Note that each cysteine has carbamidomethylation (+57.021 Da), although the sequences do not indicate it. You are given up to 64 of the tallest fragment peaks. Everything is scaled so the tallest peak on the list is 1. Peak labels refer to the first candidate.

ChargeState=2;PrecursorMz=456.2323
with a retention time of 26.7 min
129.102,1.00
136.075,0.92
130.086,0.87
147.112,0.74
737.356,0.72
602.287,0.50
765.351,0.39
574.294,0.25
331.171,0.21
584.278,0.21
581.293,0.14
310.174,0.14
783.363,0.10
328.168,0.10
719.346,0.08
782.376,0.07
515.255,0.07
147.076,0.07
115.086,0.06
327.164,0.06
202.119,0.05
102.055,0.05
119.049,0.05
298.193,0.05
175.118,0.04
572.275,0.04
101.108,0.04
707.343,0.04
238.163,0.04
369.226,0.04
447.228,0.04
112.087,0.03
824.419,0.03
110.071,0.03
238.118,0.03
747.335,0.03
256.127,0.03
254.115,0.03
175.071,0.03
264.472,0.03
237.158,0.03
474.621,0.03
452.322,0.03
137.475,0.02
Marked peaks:
ion	m/z
y1+ +K	147.112
y2+ +Y	310.174
y5+ +PSS	581.293
y7+ +SR	824.419
b2+ +SS	175.071
b3+ +R	331.171
b5+ +PS	515.255
b6+ +S	602.287
b7+ +Y	765.351
y1-H2O+	129.102
y1-NH3+	130.086
b6-H2O+	584.278
b7-H2O+	747.335
a2+	147.076
a6+	574.294
a7+	737.356
p-H2O++	447.228
imm. K	101.108
imm. R-NH3	112.087
imm. Y	136.075
First choice: SSRPSSYK - very high, 99%
Theoretical neutral mass: 910.4508 Da; Mass error: -0.9 ppm; Matched intensity: 85%; Bond coverage: 6 of 7; Protein's organism: Homo sapiens; Neutral mass: 910.450 Da

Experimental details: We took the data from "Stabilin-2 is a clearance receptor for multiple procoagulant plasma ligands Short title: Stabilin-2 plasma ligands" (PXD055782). Biological source: Homo sapiens. The study looks for plasma proteins cleared by the receptor stabilin-2, whose damaging variants are linked to venous thrombosis. Cells stably expressing stabilin-2 fused to TurboID were incubated with human plasma and biotin. Biotinylated proteins from endocytic vesicles were purified on streptavidin and identified by mass spectrometry to find stabilin-2 specific ligands. Enzyme used for proteolysis: trypsin. How were the spectra acquired? On Q Exactive, using HCD.